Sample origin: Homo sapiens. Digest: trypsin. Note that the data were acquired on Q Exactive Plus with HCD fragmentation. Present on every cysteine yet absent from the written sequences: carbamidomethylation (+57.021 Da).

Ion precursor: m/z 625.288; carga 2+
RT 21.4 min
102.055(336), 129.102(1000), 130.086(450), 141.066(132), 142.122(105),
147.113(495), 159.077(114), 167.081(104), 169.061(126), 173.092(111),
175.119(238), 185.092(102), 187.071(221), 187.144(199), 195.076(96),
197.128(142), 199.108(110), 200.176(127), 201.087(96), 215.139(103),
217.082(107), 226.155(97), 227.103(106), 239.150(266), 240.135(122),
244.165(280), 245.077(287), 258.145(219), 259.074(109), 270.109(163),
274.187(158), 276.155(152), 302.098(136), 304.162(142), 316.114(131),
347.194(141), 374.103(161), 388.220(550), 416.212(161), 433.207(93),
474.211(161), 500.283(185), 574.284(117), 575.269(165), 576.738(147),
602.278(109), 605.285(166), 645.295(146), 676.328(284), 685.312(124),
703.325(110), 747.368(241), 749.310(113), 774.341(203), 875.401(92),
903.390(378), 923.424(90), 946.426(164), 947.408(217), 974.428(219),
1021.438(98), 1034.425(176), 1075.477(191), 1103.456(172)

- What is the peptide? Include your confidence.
  VREMEEEAEK (99%)

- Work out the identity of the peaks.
    102.055 imm E
  129.102 y_1-H2O
  130.086 y_1-NH3
  147.113 y_1
  239.150 b_2-NH3
  258.145 y_2-H2O
  276.155 y_2
  347.194 y_3
  605.285 y_5
  645.295 b_5
  774.341 b_6
  903.390 b_7
  946.426 a_8
  974.428 b_8
  1075.477 a_9
  1103.456 b_9
Likely co-fragmented peptide: ADDPTM[Oxidation]GEGPDK (2+, m/z 624.75): b_2 187.071, b_3 302.098, y_4 416.212, y_6 602.278, y_7 749.310, y_9 947.408